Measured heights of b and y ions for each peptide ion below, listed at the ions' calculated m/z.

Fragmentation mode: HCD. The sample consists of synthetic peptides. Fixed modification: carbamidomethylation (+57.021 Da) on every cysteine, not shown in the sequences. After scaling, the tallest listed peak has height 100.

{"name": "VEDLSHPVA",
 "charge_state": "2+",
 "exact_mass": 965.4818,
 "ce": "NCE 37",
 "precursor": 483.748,
 "peakList": {"189.123": [9, "y(2)"], "229.118": [71, "b(2)"], "286.176": [100, "y(3)"], "344.145": [25, "b(3)"], "423.235": [27, "y(4)"], "510.267": [19, "y(5)"], "544.261": [1, "b(5)"], "623.351": [12, "y(6)"], "681.320": [2, "b(6)"], "738.378": [31, "y(7)"], "778.373": [6, "b(7)"], "867.421": [18, "y(8)"]}}

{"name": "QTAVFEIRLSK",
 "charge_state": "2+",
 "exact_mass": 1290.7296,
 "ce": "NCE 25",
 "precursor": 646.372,
 "peakList": {"147.113": [16, "y(1)"], "230.114": [38, "b(2)"], "234.145": [11, "y(2)"], "301.151": [19, "b(3)"], "347.229": [5, "y(3)"], "400.219": [22, "b(4)"], "446.766": [11, "y(7)^2"], "496.300": [11, "y(8)^2"], "503.330": [15, "y(4)"], "531.819": [17, "y(9)^2"], "547.287": [3, "b(5)"], "573.319": [12, "b(10)^2"], "582.343": [14, "y(10)^2"], "616.414": [27, "y(5)"], "676.330": [4, "b(6)"], "745.457": [38, "y(6)"], "892.525": [100, "y(7)"], "945.515": [5, "b(8)"], "991.594": [34, "y(8)"], "1058.599": [3, "b(9)"], "1062.631": [62, "y(9)"], "1145.631": [7, "b(10)"], "1163.678": [8, "y(10)"]}}

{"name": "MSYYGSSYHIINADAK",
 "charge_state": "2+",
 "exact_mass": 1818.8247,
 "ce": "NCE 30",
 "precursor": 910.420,
 "peakList": {"147.113": [45, "y(1)"], "218.150": [100, "y(2)"], "219.080": [39, "b(2)"], "333.177": [24, "y(3)"], "382.143": [42, "b(3)"], "404.214": [19, "y(4)"], "441.246": [3, "y(8)^2"], "518.257": [67, "y(5)"], "545.206": [5, "b(4)"], "566.293": [3, "y(10)^2"], "609.809": [12, "y(11)^2"], "631.341": [79, "y(6)"], "638.320": [32, "y(12)^2"], "719.852": [55, "y(13)^2"], "744.425": [41, "y(7)"], "801.383": [38, "y(14)^2"], "844.899": [25, "y(15)^2"], "881.484": [60, "y(8)"], "1044.547": [27, "y(9)"], "1076.414": [33, "b(9)"], "1131.579": [31, "y(10)"], "1189.498": [30, "b(10)"], "1218.611": [34, "y(11)"], "1275.633": [99, "y(12)"], "1302.582": [16, "b(11)"], "1416.625": [4, "b(12)"], "1438.696": [39, "y(13)"], "1487.662": [5, "b(13)"], "1601.759": [5, "y(14)"], "1602.689": [20, "b(14)"], "1688.792": [4, "y(15)"]}}

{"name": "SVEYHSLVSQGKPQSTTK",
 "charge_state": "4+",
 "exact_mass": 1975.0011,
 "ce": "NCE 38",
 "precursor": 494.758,
 "peakList": {"147.113": [16, "y(1)"], "187.108": [21, "b(2)"], "248.160": [9, "y(2)"], "331.179": [9, "y(6)^2"], "349.208": [6, "y(3)"], "436.240": [14, "y(4)"], "499.939": [2, "y(14)^3"], "531.283": [8, "y(10)^2"], "554.293": [2, "y(15)^3"], "564.299": [6, "y(5)"], "580.817": [2, "y(11)^2"], "616.273": [2, "b(5)"], "661.352": [100, "y(6)"], "680.875": [5, "y(13)^2"], "703.305": [2, "b(6)"], "749.405": [5, "y(14)^2"], "789.446": [7, "y(7)"], "816.389": [2, "b(7)"], "846.468": [17, "y(8)"], "1061.559": [9, "y(10)"]}}

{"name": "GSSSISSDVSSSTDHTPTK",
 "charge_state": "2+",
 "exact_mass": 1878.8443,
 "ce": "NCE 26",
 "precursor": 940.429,
 "peakList": {"319.125": [16, "b(4)"], "345.213": [56, "y(3)"], "432.209": [15, "b(5)"], "446.261": [23, "y(4)"], "583.320": [41, "y(5)"], "698.347": [27, "y(6)"], "721.300": [14, "b(8)"], "724.829": [39, "y(14)^2"], "781.371": [19, "y(15)^2"], "824.887": [19, "y(16)^2"], "868.403": [29, "y(17)^2"], "886.427": [16, "y(8)"], "973.458": [34, "y(9)"], "1060.491": [74, "y(10)"], "1159.559": [23, "y(11)"], "1274.586": [23, "y(12)"], "1361.618": [59, "y(13)"], "1448.650": [100, "y(14)"], "1535.646": [40, "b(16)"], "1561.734": [14, "y(15)"]}}

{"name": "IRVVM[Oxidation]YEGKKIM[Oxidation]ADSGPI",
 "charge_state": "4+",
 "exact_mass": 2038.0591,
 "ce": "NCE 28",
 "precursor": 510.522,
 "peakList": {"132.102": [2, "y(1)"], "229.155": [15, "y(2)"], "234.668": [1, "b(4)^2"], "270.192": [1, "b(2)"], "308.186": [9, "b(5)^2"], "369.261": [1, "b(3)"], "389.718": [3, "b(6)^2"], "454.239": [9, "b(7)^2"], "468.329": [5, "b(4)"], "482.750": [1, "b(8)^2"], "517.951": [3, "b(13)^3"], "556.293": [5, "b(14)^3"], "585.304": [4, "b(15)^3"], "604.311": [100, "b(16)^3"], "610.845": [1, "b(10)^2"], "615.365": [12, "b(5)"], "631.326": [1, "y(12)^2"], "636.662": [1, "b(17)^3"], "667.387": [1, "b(11)^2"], "740.904": [1, "b(12)^2"], "776.423": [1, "b(13)^2"], "778.428": [6, "b(6)"], "833.936": [1, "b(14)^2"], "907.471": [3, "b(7)"], "964.492": [1, "b(8)"]}}

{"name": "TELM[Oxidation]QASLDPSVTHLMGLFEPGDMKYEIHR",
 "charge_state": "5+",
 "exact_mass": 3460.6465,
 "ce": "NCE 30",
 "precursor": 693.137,
 "peakList": {"175.119": [16, "y(1)"], "231.098": [15, "b(2)"], "312.178": [3, "y(2)"], "344.182": [9, "b(3)"], "415.873": [10, "y(10)^3"], "423.235": [6, "y(6)^2"], "425.262": [6, "y(3)"], "488.755": [20, "y(7)^2"], "491.217": [17, "b(4)"], "554.305": [10, "y(4)"], "574.779": [5, "y(9)^2"], "619.276": [19, "b(5)"], "623.306": [100, "y(10)^2"], "687.827": [7, "y(11)^2"], "690.313": [16, "b(6)"], "717.368": [21, "y(5)"], "725.356": [6, "y(18)^3"], "761.361": [19, "y(12)^2"], "777.345": [12, "b(7)"], "787.389": [17, "y(20)^3"], "817.903": [5, "y(13)^2"], "819.740": [88, "y(21)^3"], "820.403": [73, "b(15)^2"], "845.463": [12, "y(6)"], "846.414": [19, "y(14)^2"], "858.082": [19, "y(22)^3"], "895.777": [5, "y(23)^3"], "911.934": [14, "y(15)^2"], "968.476": [12, "y(16)^2"], "976.503": [10, "y(7)"], "1037.006": [5, "y(17)^2"], "1087.530": [5, "y(18)^2"], "1245.604": [22, "y(10)"]}}

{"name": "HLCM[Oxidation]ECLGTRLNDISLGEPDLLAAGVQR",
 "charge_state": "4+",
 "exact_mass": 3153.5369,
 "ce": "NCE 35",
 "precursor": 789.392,
 "peakList": {"175.119": [47, "y(1)"], "251.150": [52, "b(2)"], "303.178": [8, "y(2)"], "402.246": [5, "y(3)"], "411.181": [4, "b(3)"], "459.267": [40, "y(4)"], "520.298": [10, "y(10)^2"], "530.305": [47, "y(5)"], "601.342": [100, "y(6)"], "714.426": [41, "y(7)"], "808.853": [31, "b(13)^2"], "827.510": [23, "y(8)"], "865.395": [11, "b(14)^2"], "908.911": [26, "b(15)^2"], "915.462": [6, "y(25)^3"], "942.537": [14, "y(9)"], "951.463": [4, "b(26)^3"], "993.963": [13, "b(17)^2"], "1039.589": [35, "y(10)"], "1058.485": [16, "b(18)^2"], "1164.525": [9, "b(20)^2"], "1225.654": [5, "y(12)"]}}

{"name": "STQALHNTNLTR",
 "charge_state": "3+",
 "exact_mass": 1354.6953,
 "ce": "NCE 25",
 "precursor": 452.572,
 "peakList": {"175.119": [4, "y(1)"], "189.087": [38, "b(2)"], "195.129": [1, "y(3)^2"], "252.150": [1, "y(4)^2"], "276.167": [6, "y(2)"], "302.674": [1, "y(5)^2"], "317.146": [3, "b(3)"], "319.666": [1, "b(6)^2"], "359.696": [1, "y(6)^2"], "376.688": [1, "b(7)^2"], "388.183": [4, "b(4)"], "389.251": [10, "y(3)"], "428.225": [40, "y(7)^2"], "484.767": [25, "y(8)^2"], "501.267": [1, "b(5)"], "503.294": [11, "y(4)"], "520.286": [80, "y(9)^2"], "584.315": [100, "y(10)^2"], "604.341": [11, "y(5)"], "634.839": [20, "y(11)^2"], "638.326": [1, "b(6)"], "718.384": [22, "y(6)"], "752.369": [1, "b(7)"], "853.416": [1, "b(8)"], "855.443": [9, "y(7)"], "967.459": [1, "b(9)"], "968.527": [3, "y(8)"], "1039.564": [1, "y(9)"]}}

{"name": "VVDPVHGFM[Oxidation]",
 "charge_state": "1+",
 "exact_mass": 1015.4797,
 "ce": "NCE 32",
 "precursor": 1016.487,
 "peakList": {"166.053": [13, "y(1)"], "313.122": [9, "y(2)"], "314.171": [17, "b(3)"], "370.143": [6, "y(3)"], "411.224": [16, "b(4)"], "507.202": [100, "y(4)"], "510.292": [31, "b(5)"], "606.270": [4, "y(5)"], "647.351": [47, "b(6)"], "703.323": [64, "y(6)"], "704.373": [34, "b(7)"], "818.350": [13, "y(7)"], "851.441": [27, "b(8)"]}}